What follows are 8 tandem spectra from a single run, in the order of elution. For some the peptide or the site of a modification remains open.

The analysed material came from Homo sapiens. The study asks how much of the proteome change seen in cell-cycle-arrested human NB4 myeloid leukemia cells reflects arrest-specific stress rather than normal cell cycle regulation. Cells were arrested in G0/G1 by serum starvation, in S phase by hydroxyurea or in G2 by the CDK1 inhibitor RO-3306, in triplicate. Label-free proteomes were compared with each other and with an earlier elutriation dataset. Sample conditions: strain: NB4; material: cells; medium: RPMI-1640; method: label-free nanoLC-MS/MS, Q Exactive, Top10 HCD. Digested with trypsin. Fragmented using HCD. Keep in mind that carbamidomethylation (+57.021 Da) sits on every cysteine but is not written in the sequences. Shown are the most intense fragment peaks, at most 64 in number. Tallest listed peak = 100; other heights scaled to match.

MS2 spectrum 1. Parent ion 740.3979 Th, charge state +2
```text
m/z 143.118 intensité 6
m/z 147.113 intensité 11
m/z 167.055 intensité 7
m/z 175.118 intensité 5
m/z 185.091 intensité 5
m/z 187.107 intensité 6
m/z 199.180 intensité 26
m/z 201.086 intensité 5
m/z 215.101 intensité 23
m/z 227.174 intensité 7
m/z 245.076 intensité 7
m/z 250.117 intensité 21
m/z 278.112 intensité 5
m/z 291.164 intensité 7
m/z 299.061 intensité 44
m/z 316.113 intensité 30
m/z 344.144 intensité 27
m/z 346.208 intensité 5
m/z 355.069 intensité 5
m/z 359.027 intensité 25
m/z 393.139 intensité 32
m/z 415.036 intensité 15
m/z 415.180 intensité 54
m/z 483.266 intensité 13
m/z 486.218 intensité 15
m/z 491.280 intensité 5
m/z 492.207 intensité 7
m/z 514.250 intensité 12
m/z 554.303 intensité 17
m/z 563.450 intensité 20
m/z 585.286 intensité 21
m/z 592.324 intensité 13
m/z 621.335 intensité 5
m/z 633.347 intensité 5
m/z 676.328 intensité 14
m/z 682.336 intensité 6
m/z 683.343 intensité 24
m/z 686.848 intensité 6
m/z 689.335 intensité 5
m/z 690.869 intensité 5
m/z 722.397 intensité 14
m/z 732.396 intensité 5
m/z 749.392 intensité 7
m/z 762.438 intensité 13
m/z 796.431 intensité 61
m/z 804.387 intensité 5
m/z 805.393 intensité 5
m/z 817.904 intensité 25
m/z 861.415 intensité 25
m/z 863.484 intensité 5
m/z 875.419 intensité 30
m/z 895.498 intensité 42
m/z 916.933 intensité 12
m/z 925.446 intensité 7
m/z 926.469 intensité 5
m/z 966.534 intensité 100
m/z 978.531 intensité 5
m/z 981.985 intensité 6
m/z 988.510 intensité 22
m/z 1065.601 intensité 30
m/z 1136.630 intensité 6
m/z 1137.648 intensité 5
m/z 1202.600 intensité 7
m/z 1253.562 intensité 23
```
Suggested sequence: VDEAVAVLQ[Deamidated]AHQAK, probability 90%
Precursor mass error: +5.6 ppm
Residues the ladder does not order: V1-D2, Q12-A13
Peaks accounted for: y1 = 147.113 | a2 = 187.107 | EA internal = 201.086 | b2 = 215.101 | DE internal = 245.076 | DEA internal = 316.113 | b3 = 344.144 | y3 = 346.208 | b4 = 415.180 | y4 = 483.266 | b5 = 514.250 | y5 = 554.303 | b6 = 585.286 | y12²⁺ = 633.347 | y13-NH3²⁺ = 682.336 | y6 = 683.343 | y7 = 796.431 | y8 = 895.498 | b9 = 926.469 | y9 = 966.534 | y10 = 1065.601 | y11 = 1136.630

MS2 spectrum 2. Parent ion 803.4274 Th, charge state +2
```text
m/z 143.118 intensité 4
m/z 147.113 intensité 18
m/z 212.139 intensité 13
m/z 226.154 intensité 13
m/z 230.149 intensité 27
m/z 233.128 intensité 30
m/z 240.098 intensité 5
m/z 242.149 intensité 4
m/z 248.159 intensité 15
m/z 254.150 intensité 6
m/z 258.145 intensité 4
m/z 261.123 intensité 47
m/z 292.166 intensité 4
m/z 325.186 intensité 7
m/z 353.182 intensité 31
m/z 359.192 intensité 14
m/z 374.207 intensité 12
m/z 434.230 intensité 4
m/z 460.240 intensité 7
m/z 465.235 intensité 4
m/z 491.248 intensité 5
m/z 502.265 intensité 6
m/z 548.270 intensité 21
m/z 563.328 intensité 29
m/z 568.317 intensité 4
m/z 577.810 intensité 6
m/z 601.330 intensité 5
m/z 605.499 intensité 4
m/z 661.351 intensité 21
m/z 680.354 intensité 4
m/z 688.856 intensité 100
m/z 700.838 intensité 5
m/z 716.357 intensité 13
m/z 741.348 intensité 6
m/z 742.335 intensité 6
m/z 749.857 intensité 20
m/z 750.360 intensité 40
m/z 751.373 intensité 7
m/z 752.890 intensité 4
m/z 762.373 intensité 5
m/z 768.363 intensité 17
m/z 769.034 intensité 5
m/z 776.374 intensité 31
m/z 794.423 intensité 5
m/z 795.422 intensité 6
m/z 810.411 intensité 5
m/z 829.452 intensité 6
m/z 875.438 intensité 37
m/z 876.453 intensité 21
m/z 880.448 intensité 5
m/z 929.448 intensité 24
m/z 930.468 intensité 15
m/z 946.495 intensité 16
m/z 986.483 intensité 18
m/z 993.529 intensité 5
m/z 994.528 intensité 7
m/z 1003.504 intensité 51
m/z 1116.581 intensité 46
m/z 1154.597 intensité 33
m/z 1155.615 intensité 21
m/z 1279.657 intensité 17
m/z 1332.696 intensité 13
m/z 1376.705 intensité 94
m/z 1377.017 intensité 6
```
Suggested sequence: TKPYIQVDIGGGQ[Deamidated]TK, probability 99%
Precursor mass error: -0.5 ppm
Residues the ladder does not order: G12-Q13
Peaks accounted for: y1 = 147.113 | b2-H2O = 212.139 | KP internal = 226.154 | b2 = 230.149 | PY-CO internal = 233.128 | IQ internal = 242.149 | y2 = 248.159 | PY internal = 261.123 | y3-H2O = 359.192 | PYI internal = 374.207 | y4 = 434.230 | y5 = 491.248 | y10²⁺ = 502.265 | y6 = 548.270 | b11-H2O²⁺ = 577.810 | PYIQV internal = 601.330 | y7 = 661.351 | y13-NH3²⁺ = 680.354 | y13²⁺ = 688.856 | PYIQVD internal = 716.357 | y14²⁺ = 752.890 | y8 = 776.374 | p-H2O²⁺ = 794.423 | y9 = 875.438 | y10-NH3 = 986.483 | y10 = 1003.504 | y11 = 1116.581 | b11-NH3 = 1155.615 | y12 = 1279.657 | y13 = 1376.705

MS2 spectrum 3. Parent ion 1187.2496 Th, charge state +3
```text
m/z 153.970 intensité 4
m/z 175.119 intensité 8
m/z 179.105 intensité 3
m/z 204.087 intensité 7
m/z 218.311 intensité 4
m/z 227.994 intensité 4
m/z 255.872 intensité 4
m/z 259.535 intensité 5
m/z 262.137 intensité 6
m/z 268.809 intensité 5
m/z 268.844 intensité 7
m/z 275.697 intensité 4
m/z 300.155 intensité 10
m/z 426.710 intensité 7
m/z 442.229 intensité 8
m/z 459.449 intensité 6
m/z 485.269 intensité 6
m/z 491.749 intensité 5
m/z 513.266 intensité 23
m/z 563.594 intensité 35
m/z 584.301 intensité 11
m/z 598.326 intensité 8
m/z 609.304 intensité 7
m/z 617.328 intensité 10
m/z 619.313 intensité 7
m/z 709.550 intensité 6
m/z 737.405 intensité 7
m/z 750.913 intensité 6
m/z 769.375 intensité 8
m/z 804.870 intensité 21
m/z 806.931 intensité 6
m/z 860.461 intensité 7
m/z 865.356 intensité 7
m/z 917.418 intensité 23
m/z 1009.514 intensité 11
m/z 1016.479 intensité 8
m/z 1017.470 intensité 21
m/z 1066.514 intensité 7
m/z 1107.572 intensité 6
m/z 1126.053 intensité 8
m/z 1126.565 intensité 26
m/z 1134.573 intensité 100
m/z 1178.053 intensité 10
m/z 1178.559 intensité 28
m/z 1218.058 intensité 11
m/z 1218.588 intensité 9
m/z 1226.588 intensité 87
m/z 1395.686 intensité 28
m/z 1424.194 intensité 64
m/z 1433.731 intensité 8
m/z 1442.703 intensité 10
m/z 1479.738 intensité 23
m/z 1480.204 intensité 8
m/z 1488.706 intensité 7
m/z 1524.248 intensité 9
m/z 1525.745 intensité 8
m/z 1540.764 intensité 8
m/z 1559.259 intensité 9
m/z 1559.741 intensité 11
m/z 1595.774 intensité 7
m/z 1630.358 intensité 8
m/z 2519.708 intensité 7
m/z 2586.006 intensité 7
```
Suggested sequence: DLAAAAAQGPQLPPPQAQPQPSGTGGGVSGQDRYDR isolated at M+1, probability 90%
Residues the ladder does not order: D1-A3, P10-L12, P14-Q18, P19-Q20, P21-G30, Q31-D32, R33-D35
Peaks accounted for: y1 = 175.119 | b3 = 300.155 | y6²⁺ = 426.710 | b5 = 442.229 | a6 = 485.269 | b6 = 513.266 | b7 = 584.301 | y4 = 609.304 | b9 = 769.375 | y16²⁺ = 804.870 | y18²⁺ = 917.418 | b12 = 1107.572 | y23²⁺ = 1178.053 | y23²⁺ 13C = 1178.559 | y24-NH3²⁺ = 1218.058 | y24²⁺ = 1226.588 | y27²⁺ = 1395.686 | y28²⁺ = 1424.194 | y31²⁺ = 1559.259

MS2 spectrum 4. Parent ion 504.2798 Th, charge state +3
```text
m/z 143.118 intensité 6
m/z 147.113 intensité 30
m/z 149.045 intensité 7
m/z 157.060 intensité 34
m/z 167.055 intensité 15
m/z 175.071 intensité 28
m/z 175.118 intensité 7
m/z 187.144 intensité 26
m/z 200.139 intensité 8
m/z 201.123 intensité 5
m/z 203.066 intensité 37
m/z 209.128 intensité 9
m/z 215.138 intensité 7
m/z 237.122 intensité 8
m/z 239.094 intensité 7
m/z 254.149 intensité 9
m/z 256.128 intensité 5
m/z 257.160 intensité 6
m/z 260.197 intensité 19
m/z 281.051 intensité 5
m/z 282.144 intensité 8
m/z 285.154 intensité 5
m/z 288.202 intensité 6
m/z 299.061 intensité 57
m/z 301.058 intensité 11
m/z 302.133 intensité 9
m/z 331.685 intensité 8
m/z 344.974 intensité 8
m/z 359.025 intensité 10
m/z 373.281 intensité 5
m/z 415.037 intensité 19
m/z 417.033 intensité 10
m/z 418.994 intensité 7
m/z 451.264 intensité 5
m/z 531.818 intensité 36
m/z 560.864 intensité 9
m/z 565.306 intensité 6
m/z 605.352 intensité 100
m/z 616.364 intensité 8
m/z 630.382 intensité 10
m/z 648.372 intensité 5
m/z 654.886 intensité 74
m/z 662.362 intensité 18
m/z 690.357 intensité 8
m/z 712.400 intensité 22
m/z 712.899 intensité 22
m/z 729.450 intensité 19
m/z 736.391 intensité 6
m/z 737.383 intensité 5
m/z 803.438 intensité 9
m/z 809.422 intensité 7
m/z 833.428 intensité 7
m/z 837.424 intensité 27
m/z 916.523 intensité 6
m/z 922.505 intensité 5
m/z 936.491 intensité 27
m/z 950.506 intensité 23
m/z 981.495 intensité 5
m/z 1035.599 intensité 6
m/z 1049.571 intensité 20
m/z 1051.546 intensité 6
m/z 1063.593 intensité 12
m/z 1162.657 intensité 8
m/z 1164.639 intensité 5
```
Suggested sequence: SDVFSRFGIEIIK, probability 99%
Precursor mass error: -1.0 ppm
Residues the ladder does not order: S5-E10
Peaks accounted for: y1 = 147.113 | a2 = 175.071 | y3²⁺ = 187.144 | b2 = 203.066 | y2 = 260.197 | b3 = 302.133 | y3 = 373.281 | y9²⁺ = 531.818 | y10²⁺ = 605.352 | y11²⁺ = 654.886 | y12²⁺ = 712.400 | y12²⁺ 13C = 712.899

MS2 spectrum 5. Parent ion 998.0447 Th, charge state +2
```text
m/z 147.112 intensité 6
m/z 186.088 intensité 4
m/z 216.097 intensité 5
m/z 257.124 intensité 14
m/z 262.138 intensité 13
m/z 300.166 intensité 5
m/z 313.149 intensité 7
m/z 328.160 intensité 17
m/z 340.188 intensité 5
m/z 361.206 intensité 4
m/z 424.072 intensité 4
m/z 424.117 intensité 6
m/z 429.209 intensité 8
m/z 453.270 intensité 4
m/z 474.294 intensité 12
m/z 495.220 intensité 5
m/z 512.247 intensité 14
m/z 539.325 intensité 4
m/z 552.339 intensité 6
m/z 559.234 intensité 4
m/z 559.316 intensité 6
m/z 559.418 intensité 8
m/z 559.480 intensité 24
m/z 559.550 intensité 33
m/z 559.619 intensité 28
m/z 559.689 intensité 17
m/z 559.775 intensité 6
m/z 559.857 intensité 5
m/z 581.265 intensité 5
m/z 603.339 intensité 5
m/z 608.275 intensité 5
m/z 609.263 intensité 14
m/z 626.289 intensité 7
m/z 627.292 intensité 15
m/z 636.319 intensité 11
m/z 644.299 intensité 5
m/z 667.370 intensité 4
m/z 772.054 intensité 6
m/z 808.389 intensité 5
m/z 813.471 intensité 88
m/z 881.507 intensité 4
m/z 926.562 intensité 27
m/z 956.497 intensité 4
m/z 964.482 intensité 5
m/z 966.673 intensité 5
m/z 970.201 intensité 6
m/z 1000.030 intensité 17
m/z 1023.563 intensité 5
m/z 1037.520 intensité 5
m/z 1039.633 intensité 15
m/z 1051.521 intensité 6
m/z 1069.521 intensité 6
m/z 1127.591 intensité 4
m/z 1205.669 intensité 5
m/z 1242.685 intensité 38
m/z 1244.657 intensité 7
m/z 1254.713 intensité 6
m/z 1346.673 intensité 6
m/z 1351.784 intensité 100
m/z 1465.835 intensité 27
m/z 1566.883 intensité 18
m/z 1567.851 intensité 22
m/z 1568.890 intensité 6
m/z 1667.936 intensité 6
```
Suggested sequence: AANATTNPSQLLPLELVDK, probability 99%
Precursor mass error: +3.2 ppm
Residues the ladder does not order: A1-N3, S9-Q10, P13-L14
Peaks accounted for: y1 = 147.112 | AN internal = 186.088 | TN internal = 216.097 | b3 = 257.124 | y2 = 262.138 | a4 = 300.166 | TNP internal = 313.149 | b4 = 328.160 | PLE internal = 340.188 | y3 = 361.206 | b5 = 429.209 | LPLE internal = 453.270 | y4 = 474.294 | b6-H2O = 512.247 | PLELV internal = 552.339 | y5 = 603.339 | b7-H2O = 626.289 | b7 = 644.299 | PLELVD internal = 667.370 | y7 = 813.471 | y8 = 926.562 | y9 = 1039.633 | b11-H2O = 1051.521 | b11 = 1069.521 | y11 = 1254.713 | y12 = 1351.784 | y13 = 1465.835 | y14 = 1566.883 | y15 = 1667.936

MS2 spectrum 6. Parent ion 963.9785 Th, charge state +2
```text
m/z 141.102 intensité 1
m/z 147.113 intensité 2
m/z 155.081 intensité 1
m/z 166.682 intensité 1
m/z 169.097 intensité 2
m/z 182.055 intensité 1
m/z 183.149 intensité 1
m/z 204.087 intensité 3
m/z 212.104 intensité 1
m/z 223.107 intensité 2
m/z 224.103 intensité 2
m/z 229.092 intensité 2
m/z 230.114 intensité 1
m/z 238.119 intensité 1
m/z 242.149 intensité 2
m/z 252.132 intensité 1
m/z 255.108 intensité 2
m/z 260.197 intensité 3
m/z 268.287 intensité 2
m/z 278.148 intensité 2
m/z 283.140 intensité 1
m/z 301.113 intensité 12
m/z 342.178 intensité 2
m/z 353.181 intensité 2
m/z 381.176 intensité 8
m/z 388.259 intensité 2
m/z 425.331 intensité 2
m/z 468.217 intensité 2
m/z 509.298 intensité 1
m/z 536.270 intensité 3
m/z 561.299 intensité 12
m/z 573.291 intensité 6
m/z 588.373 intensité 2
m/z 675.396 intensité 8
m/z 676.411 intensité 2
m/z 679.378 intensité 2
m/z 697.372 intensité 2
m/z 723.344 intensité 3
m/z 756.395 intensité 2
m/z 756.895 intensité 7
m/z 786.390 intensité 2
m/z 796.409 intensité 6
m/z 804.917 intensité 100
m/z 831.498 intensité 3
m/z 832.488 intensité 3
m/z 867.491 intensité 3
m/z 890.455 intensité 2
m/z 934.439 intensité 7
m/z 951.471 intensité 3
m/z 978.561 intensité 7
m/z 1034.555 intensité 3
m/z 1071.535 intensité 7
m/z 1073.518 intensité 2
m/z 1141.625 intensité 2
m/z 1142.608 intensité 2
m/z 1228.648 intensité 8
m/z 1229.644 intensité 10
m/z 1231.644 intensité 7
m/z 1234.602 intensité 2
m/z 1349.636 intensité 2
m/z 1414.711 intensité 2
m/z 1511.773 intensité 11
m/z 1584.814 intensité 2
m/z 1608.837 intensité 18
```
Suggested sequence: [Carbamyl]-SSTPPGESYFGVSSLQLK, probability 99%
Precursor mass error: +2.8 ppm
Residues the ladder does not order: S1-T3, G6-E7, G11-V12, S14-L15
Peaks accounted for: y1 = 147.113 | PG internal = 155.081 | LQ internal = 242.149 | PPG internal = 252.132 | y2 = 260.197 | b3-H2O = 301.113 | TPPG internal = 353.181 | PPGE internal = 381.176 | y3 = 388.259 | y5 = 588.373 | y6 = 675.396 | y14²⁺ = 756.395 | y15-NH3²⁺ = 796.409 | y15²⁺ = 804.917 | y8 = 831.498 | y17-NH3²⁺ = 890.455 | y9 = 978.561 | y10 = 1141.625 | y11 = 1228.648 | y11 13C = 1229.644 | y13 = 1414.711 | y14 = 1511.773 | y15 = 1608.837

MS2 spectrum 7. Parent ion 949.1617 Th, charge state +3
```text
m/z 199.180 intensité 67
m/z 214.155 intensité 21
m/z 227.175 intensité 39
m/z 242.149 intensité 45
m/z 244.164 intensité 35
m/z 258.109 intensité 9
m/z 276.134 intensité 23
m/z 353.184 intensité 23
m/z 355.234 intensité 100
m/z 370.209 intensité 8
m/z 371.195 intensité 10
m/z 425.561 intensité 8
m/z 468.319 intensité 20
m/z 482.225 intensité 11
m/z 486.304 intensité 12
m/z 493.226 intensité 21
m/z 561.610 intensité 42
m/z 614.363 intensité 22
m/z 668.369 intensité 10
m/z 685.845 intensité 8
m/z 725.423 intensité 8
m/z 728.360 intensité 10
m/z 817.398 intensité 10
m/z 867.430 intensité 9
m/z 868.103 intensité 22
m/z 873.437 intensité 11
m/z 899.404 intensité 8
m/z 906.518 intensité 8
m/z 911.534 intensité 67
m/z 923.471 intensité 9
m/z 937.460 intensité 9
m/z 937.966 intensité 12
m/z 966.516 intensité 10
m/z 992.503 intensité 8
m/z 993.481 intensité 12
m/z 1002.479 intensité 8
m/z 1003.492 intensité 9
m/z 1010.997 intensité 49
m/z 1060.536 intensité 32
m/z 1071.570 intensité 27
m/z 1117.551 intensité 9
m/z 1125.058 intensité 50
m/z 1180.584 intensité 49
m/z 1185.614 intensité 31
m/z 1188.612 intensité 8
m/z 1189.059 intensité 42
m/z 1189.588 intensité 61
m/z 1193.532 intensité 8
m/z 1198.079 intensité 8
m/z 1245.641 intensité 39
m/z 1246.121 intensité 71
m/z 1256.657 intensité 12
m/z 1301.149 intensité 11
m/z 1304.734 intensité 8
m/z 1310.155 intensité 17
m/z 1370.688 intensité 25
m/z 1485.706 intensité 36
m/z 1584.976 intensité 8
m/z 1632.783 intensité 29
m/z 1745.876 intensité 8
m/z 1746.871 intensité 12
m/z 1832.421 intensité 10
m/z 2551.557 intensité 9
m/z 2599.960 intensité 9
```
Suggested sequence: LLQLQEVFQLFDNANCPSLQNKPK isolated at M+1, probability 60% / LLQLQ[Deamidated]EVFQLFDNANCPSLQNKPK, probability 30%
Peaks accounted for for the leading candidate: a2 = 199.180 | LQ-CO internal = 214.155 | b2 = 227.175 | LQ internal = 242.149 | y2 = 244.164 | QE internal = 258.109 | FQ internal = 276.134 | LQE-H2O internal = 353.184 | b3 = 355.234 | QLQ internal = 370.209 | LQE internal = 371.195 | b4 = 468.319 | y4 = 486.304 | y5 = 614.363 | y12²⁺ = 685.845 | b6 = 725.423 | y15²⁺ = 873.437 | y8 = 911.534 | y16²⁺ = 937.460 | y16²⁺ 13C = 937.966 | y17-NH3²⁺ = 1002.479 | y17²⁺ = 1010.997 | y18²⁺ = 1060.536 | y9 = 1071.570 | y19²⁺ = 1125.058 | y20-NH3²⁺ = 1180.584 | y10 = 1185.614 | y21²⁺ = 1245.641 | y11 = 1256.657 | b22²⁺ = 1301.149 | y12 = 1370.688 | y13 = 1485.706 | y14 = 1632.783 | y15 = 1745.876 | y15 13C = 1746.871

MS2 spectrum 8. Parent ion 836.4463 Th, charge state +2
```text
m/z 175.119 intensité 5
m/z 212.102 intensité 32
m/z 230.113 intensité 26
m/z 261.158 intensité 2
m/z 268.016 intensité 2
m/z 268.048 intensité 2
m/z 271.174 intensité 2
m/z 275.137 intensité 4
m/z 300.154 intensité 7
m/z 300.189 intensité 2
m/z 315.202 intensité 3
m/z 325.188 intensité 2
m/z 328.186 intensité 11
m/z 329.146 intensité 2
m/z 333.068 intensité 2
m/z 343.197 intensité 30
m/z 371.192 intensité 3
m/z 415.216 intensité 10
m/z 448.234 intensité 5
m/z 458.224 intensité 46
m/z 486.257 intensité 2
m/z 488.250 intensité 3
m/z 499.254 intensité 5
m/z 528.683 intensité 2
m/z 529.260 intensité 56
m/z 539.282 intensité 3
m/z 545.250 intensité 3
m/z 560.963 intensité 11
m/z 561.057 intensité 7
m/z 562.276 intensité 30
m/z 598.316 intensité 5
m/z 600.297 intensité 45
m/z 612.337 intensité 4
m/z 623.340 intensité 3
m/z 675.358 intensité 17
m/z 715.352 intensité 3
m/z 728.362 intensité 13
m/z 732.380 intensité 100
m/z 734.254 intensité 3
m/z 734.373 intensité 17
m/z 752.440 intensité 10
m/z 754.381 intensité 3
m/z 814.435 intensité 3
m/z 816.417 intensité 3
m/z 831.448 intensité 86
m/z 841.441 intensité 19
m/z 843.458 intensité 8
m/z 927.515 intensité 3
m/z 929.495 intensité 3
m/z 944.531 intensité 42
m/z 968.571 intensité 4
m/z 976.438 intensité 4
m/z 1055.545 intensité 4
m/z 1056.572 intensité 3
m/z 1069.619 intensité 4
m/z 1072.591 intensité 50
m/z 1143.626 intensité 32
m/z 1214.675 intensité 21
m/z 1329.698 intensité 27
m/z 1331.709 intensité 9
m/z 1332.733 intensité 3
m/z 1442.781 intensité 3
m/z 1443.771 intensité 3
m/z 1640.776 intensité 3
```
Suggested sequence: [Carbamyl]-SVLDAAQIVGLNCLR, probability 99%
Precursor mass error: +0.4 ppm
Residues the ladder does not order: S1-V2, C13-L14
Peaks accounted for: y1 = 175.119 | b2-H2O = 212.102 | b2 = 230.113 | y2-NH3 = 271.174 | LDA internal = 300.154 | a3 = 315.202 | b3-H2O = 325.188 | VLD internal = 328.186 | b3 = 343.197 | LDAA internal = 371.192 | y3 = 448.234 | b4 = 458.224 | b5 = 529.260 | y4-NH3 = 545.250 | y4 = 562.276 | b6 = 600.297 | y5 = 675.358 | y6-NH3 = 715.352 | b7 = 728.362 | y6 = 732.380 | y7 = 831.448 | b8 = 841.441 | y8-NH3 = 927.515 | y8 = 944.531 | y9 = 1072.591 | y10 = 1143.626 | y11 = 1214.675 | y12 = 1329.698 | y13 = 1442.781